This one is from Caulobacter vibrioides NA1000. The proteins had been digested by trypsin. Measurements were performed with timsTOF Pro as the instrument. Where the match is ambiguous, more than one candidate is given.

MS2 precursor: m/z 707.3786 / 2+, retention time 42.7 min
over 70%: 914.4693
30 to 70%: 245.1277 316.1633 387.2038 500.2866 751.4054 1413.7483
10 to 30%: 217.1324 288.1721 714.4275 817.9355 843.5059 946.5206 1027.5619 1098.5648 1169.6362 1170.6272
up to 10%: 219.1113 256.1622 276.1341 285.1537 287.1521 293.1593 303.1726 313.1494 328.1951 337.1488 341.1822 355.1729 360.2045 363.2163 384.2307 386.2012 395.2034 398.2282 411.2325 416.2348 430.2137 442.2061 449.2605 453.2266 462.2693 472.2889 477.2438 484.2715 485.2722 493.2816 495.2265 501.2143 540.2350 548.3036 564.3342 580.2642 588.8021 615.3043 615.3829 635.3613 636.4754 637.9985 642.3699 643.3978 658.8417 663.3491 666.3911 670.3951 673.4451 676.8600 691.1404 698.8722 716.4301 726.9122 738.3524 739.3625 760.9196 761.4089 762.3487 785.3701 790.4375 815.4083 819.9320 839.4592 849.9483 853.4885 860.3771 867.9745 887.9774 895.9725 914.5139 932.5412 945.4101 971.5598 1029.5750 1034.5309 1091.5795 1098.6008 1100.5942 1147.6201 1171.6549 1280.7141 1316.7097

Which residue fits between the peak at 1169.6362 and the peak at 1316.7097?
Here the gap is 147.0735, a match for phenylalanine (F) with its residue mass of 147.0684.

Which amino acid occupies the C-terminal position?
Arginine (R).

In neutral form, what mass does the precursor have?
Result 1412.743 Da; calc: (m/z − 1.00728) × 2.

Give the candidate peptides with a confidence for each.
- PFAAIYSTFLQR (99%)

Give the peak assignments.
y2 (303.1726) | y6 (751.4054) | y7 (914.4693) | y8 (1027.5619) | y9 (1098.6008) | y10 (1169.6362) | y11 (1316.7097) | y11(2+) (658.8417) | b2 (245.1277) | b3 (316.1633) | b4 (387.2038) | b5 (500.2866) | b6 (663.3491) | a2 (217.1324) | a3 (288.1721) | a5 (472.2889) | precursor-17(2+) (698.8722) | precursor (1413.7483) | internal-FA (219.1113)

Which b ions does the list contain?
b2, b3, b4, b5 and b6.

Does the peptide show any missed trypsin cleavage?
Zero missed sites.